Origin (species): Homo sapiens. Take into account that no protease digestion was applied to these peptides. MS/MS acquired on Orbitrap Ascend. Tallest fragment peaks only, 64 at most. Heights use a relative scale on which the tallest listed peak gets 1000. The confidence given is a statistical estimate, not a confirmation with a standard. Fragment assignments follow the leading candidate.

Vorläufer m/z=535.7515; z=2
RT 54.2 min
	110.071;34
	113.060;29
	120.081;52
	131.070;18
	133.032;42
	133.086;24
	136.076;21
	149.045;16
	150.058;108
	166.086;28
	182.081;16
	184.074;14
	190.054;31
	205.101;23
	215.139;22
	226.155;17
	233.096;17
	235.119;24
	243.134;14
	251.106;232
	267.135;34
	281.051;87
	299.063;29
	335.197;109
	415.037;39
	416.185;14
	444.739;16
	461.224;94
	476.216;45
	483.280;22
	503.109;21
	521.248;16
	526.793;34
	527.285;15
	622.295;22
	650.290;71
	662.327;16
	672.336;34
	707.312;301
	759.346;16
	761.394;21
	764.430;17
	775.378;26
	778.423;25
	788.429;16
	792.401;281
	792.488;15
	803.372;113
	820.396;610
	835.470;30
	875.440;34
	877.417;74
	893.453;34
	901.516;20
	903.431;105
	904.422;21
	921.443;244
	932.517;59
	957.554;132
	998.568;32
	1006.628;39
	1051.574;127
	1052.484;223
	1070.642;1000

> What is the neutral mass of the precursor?
M = (m/z − 1.00728) × 2 = 1069.488 Da.

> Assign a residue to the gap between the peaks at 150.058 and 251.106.
Observed difference: 101.048. Matching residue: threonine (T). Residue mass: 101.048.

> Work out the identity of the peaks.
| m/z | ion |
|---|---|
| 136.08 | immonium Y |
| 150.06 | y1 |
| 233.10 | y2-H2O |
| 251.11 | y2 |
| 461.22 | b8(2+) |
| 521.25 | b4 |
| 622.30 | a5 |
| 650.29 | b5 |
| 707.31 | b6 |
| 792.40 | a7 |
| 803.37 | b7-NH3 |
| 820.40 | b7 |
| 893.45 | a8 |
| 903.43 | b8-H2O |
| 904.42 | b8-NH3 |
| 921.44 | b8 |

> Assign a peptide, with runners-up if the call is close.
RNYSEGLTM [near certain, 99%]

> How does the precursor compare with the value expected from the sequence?
The expected m/z is 535.7504, making the error +2.1 ppm.